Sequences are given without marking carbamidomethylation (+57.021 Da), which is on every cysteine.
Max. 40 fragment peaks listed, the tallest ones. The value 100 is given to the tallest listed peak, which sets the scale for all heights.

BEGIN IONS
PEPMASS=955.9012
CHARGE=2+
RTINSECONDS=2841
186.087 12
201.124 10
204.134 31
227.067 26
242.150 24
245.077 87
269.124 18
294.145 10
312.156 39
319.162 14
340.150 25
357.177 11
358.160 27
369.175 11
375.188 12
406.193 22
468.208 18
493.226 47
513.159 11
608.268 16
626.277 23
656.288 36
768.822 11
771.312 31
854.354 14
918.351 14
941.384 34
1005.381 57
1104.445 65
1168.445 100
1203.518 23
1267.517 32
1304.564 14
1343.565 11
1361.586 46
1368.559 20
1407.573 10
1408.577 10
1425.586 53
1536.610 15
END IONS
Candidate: EDIQGTVYSM(+15.99)DYSSDGK
ID confidence: 99%
Modifications: oxidation on M10; Elemental formula: C79H119N19O34S; Precursor neutral mass: 1909.788 Da; Order taken from the database: E1-D2, G16-K17
Peak labels: 204.13 y2; 319.16 y3; 406.19 y4; 493.23 y5; 656.29 y6; 771.31 y7; 918.35 y8; 1005.38 y9; 1168.45 y10; 1267.52 y11; 1368.56 y12; 1425.59 y13; 245.08 b2; 358.16 b3; 854.35 y8-CH4SO; 941.38 y9-CH4SO; 1104.45 y10-CH4SO; 1203.52 y11-CH4SO; 1304.56 y12-CH4SO; 1361.59 y13-CH4SO; 1407.57 y13-H2O; 1536.61 y14-NH3; 227.07 b2-H2O; 340.15 b3-H2O; 468.21 b4-H2O; 626.28 b6-H2O; 186.09 internal QG; 201.12 internal TV; 242.15 internal IQ; 357.18 internal DIQ; 1408.58 y13-H2O isotope

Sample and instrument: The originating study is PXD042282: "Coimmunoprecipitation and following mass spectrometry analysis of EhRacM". Organism(s): Entamoeba histolytica HM-1:IMSS. The sample: strain: HM-1:IMSS; material: trophozoites; genotype: HA-EhRacM overexpression; treatment: DSP crosslinking; medium: BIS medium; extract: anti-HA co-immunoprecipitation eluate. Protein cleavage by trypsin. Note that the instrument was Orbitrap Fusion Lumos.